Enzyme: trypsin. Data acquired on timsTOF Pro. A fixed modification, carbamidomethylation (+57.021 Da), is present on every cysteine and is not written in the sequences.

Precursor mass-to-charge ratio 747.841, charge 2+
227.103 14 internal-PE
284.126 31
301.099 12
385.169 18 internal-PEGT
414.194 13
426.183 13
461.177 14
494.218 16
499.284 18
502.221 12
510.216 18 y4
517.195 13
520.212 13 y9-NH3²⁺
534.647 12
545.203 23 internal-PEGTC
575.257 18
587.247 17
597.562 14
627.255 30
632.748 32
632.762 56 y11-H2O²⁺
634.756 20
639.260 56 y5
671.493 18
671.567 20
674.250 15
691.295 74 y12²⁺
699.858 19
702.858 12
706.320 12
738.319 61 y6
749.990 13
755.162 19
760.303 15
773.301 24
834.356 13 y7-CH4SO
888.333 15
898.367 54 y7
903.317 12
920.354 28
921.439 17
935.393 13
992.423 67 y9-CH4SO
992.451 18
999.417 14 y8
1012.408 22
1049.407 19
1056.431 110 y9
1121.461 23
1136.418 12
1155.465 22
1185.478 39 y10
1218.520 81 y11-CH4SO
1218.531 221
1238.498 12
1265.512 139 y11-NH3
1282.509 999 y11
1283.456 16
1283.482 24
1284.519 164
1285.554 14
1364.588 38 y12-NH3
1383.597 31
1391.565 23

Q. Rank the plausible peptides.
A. LVPEGTCVEM(ox)ESK (prob. 99%)

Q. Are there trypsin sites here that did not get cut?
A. None.

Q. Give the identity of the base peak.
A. The ion observed at m/z 1282.509 is y11. It represents the last 11 residues (PEGTCVEMESK), charge 1+.

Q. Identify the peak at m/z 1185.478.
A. The signal at m/z 1185.478 is annotated y10: the last 10 residues (EGTCVEMESK), charge 1+.

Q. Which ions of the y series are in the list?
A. y4, y5, y6, y7, y8, y9, y10, y11 and y12.